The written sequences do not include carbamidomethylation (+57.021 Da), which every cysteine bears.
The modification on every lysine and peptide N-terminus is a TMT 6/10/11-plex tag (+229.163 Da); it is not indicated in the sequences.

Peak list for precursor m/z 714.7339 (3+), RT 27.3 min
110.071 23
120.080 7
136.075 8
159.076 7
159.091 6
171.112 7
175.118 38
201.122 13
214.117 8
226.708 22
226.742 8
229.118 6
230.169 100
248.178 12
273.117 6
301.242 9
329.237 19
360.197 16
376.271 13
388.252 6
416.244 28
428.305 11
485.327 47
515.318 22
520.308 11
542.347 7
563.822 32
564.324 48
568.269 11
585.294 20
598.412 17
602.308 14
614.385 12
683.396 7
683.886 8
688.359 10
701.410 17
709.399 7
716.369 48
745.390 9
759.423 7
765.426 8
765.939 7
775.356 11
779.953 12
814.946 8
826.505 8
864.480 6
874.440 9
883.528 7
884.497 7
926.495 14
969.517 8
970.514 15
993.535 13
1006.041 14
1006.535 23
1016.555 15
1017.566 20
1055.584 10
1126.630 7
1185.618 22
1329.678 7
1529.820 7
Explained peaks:
- imm W, 159.091
- y(1), 175.118
- whole tag, 230.169
- a(1), 388.252
- b(1), 416.244
- b(2), 515.318
- y(7)++, 520.308
- internal-SPK, 542.347
- y(8)++, 563.822
- y(5)-NH3, 568.269
- y(5), 585.294
- b(3), 614.385
- b(4)-H2O, 683.396
- b(4), 701.410
- b(6)-H2O, 883.528
- b(7), 1016.555
- y(8), 1126.630
Proposed peptide: WVVSISDSPKPPSER, 99%
Mods: only the fixed ones | Theoretical neutral mass: 2141.1886 Da | Share of listed intensity explained: 35% | Backbone bonds with an ion: 8 of 14 | Observed mass: 2141.180 Da | Order not shown by the fragments: I5-D7, P9-K10, P11-E14

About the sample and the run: The sample was sourced from Arabidopsis thaliana. The study compares the proteome response to endoplasmic reticulum stress, induced by tunicamycin, in seedlings of two Arabidopsis ecotypes (Col and Ler) differing in stress sensitivity, with a bzip28 bzip60 double mutant in the Col background as a further control. Untreated and treated seedlings were analysed in three biological replicates using TMT isobaric labelling, so each run holds a mix of conditions. Sample conditions: material: whole seedlings. Digestion was done with trypsin. Instrument used: Q Exactive. Fragmentation used: HCD.